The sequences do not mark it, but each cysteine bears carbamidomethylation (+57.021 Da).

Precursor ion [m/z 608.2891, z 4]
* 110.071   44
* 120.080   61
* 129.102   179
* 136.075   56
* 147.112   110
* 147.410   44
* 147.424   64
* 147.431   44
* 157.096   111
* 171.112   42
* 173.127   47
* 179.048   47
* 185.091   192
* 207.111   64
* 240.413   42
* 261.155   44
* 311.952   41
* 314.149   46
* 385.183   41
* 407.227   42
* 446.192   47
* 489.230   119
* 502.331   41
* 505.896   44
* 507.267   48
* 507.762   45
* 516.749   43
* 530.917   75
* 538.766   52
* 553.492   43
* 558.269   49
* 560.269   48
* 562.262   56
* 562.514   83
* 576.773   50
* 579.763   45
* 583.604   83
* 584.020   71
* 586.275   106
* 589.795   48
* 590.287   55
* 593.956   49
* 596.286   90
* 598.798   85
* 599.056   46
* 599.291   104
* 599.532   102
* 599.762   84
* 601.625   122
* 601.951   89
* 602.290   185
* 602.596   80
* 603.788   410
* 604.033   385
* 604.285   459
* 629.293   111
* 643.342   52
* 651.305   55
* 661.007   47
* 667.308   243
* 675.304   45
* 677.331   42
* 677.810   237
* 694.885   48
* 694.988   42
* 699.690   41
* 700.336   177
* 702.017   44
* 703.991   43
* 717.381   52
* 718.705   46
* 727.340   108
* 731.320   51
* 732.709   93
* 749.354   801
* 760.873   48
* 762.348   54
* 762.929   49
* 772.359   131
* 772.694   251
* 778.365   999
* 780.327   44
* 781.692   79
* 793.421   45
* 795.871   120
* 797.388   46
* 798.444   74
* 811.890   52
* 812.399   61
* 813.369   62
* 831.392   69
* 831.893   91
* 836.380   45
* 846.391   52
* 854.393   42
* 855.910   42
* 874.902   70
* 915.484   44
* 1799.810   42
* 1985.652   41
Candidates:
1. PSFVNHSAHVGERNFTCTQGGK (near certain)
Residues the ladder does not order: G11-Q19
What each peak is: 110.07 Imm-H; 120.08 Imm-F; 129.10 y1-H2O; 147.11 y1; 157.10 a2; 185.09 b2; 261.16 y3; 314.15 b3-H2O; 385.18 b7(2+); 489.23 b9(2+); 530.92 y14(3+); 538.77 b10(2+); 558.27 b11-H2O(2+); 562.26 y20(4+); 562.51 y20(4+) iso1; 583.60 y16(3+); 584.02 y21(4+); 603.79 prec-H2O(4+); 604.03 prec-NH3(4+); 604.29 prec-NH3(4+) iso1; 629.29 y17(3+); 667.31 y18(3+); 677.81 y12(2+); 700.34 y19(3+); 727.34 y13(2+); 749.35 y20(3+); 778.37 y21(3+); 795.87 y14(2+); 831.39 y15(2+); 831.89 b15-NH3(2+); 874.90 y16(2+)

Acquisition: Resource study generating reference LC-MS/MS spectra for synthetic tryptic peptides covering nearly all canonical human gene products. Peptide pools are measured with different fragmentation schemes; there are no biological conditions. Conditions of this sample: run type: standard. Fragmentation | HCD. Source: synthetic peptides.